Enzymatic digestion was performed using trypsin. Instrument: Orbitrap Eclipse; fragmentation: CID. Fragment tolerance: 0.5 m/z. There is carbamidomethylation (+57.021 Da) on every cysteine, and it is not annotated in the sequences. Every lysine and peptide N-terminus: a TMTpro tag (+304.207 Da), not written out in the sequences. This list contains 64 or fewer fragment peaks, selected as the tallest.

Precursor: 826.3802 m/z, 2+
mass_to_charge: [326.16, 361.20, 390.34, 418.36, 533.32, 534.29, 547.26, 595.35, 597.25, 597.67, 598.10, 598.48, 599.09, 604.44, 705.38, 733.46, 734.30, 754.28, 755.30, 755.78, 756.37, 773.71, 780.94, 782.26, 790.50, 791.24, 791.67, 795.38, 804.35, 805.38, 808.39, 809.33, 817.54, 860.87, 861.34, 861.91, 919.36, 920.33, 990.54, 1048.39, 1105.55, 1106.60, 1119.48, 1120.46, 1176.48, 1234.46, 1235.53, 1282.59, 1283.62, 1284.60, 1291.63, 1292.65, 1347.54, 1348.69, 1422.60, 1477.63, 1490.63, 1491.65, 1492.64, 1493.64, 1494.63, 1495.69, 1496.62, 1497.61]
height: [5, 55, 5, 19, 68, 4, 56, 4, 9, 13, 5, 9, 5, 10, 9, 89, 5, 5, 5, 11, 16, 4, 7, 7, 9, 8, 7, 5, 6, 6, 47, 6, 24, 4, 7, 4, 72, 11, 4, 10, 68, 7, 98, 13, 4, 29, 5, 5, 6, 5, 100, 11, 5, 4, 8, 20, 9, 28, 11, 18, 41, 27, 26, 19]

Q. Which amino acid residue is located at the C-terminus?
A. Arginine [R].

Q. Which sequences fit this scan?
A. {"LDAEPCDADGER": "99%"}

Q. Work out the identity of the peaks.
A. {"361.20": "y3", "547.26": "y5", "919.36": "y8", "1048.39": "y9", "1119.48": "y10", "1234.46": "y11", "418.36": "b1", "533.32": "b2", "604.44": "b3", "733.46": "b4", "990.54": "b6", "1105.55": "b7", "1176.48": "b8", "1291.63": "b9", "1477.63": "b11", "804.35": "y7-18", "390.34": "a1", "705.38": "a4", "817.54": "precursor-18^2", "534.29": "b2+i", "734.30": "b4+i", "920.33": "y8+i", "1106.60": "b7+i", "1120.46": "y10+i", "1235.53": "y11+i", "1292.65": "b9+i"}